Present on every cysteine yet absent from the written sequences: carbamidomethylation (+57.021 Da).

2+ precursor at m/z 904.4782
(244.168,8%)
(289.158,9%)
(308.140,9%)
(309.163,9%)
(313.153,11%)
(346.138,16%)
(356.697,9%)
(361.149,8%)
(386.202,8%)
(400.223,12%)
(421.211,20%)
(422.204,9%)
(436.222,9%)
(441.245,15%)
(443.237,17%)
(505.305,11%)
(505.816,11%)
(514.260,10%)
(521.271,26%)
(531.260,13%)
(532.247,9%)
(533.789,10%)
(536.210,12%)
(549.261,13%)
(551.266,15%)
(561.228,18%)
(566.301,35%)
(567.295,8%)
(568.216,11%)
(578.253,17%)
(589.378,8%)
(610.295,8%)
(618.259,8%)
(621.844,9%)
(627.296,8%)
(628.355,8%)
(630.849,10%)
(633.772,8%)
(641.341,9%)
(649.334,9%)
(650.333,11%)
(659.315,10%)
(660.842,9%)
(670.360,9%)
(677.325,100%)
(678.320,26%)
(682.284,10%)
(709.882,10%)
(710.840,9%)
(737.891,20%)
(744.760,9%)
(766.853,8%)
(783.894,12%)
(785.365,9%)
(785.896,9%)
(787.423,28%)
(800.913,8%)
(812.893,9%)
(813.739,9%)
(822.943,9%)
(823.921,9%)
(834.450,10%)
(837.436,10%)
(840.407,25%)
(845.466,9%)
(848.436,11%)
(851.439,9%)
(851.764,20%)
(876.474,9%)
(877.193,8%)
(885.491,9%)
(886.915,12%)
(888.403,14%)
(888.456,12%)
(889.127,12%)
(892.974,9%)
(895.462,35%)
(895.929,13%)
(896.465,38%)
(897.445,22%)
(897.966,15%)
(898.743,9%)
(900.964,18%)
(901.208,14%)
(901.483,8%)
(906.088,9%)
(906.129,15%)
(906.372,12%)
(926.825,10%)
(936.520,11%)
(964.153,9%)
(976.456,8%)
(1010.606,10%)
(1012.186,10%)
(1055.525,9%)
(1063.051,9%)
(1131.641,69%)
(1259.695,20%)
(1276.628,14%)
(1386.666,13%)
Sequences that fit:
* YAVSGAQPVEAFVQTIK (confidence 90%)
Error: -5.4 ppm
Matched intensity: 27%
Fragment annotation:
1131.641	y10
1259.695	y11
737.891	y14++
787.423	y15++
822.943	y16++
421.211	b4
549.261	b6
677.325	b7
621.844	y11-NH3++
531.260	b6-H2O
659.315	b7-H2O
1055.525	b11-H2O
521.271	a6
895.462	precursor-H2O++

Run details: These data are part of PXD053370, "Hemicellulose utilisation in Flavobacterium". The analysed material came from Flavobacterium sp. F52. The sample: strain: DSM2064 (UW101); material: whole cells; medium: minimal A medium with xyloglucan. Cleavage enzyme: trypsin. Recorded on Orbitrap Fusion.